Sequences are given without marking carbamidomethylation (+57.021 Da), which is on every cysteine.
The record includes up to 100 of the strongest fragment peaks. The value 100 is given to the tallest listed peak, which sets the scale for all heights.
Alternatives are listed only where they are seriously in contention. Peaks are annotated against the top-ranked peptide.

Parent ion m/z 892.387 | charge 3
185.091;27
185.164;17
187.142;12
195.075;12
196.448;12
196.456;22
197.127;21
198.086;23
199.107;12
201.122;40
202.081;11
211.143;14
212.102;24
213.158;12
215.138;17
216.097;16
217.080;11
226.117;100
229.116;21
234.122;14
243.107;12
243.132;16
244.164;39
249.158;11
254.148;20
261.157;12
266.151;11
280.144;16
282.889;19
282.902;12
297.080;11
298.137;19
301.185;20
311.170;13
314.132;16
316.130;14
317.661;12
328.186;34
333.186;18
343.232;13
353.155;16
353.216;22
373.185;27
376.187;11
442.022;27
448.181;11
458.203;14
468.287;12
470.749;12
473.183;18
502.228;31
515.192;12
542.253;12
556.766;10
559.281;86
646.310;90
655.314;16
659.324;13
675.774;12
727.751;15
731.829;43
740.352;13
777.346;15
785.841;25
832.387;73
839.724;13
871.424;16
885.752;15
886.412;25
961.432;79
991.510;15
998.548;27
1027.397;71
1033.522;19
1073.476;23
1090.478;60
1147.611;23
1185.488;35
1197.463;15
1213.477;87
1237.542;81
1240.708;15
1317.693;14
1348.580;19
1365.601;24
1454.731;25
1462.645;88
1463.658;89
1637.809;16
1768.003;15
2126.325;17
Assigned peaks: {"333.186": "y3+ +ASR", "559.281": "y5+ +PE", "280.144": "y5++", "646.310": "y6+ +S", "832.387": "y7+ +W", "961.432": "y8+ +E", "1090.478": "y9+ +E", "1237.542": "y10+ +F", "1365.601": "y11+ +Q", "1462.645": "y12+ +P", "731.829": "y12++", "216.097": "b2+ +NT", "353.155": "b3+ +H", "1027.397": "b10+", "1213.477": "b11+ +W", "542.253": "y5-NH3+", "1348.580": "y11-NH3+", "198.086": "b2-H2O+", "448.181": "b9-H2O++", "1185.488": "a11+", "212.102": "internal-GPG", "298.137": "internal-PEA", "314.132": "internal-SPE", "373.185": "internal-PQF", "502.228": "internal-PQFE", "1463.658": "y12+ isotope"}
Top hit: NTHGPGMSMNWPQFEEWSPEASR - high
Modified residues: none
Calculated mass: 2674.1329 Da
Intensity explained: 49%
Order not fixed by the main ion series: N1-T2, G4-N10, P19-E20, A21-R23

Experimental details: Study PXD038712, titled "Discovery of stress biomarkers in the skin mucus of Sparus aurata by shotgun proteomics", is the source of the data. Sample species: Sparus aurata. Recorded for this sample: material: skin mucus; treatment: hypoxia. The enzyme used for digestion was trypsin. Data acquired on Q Exactive.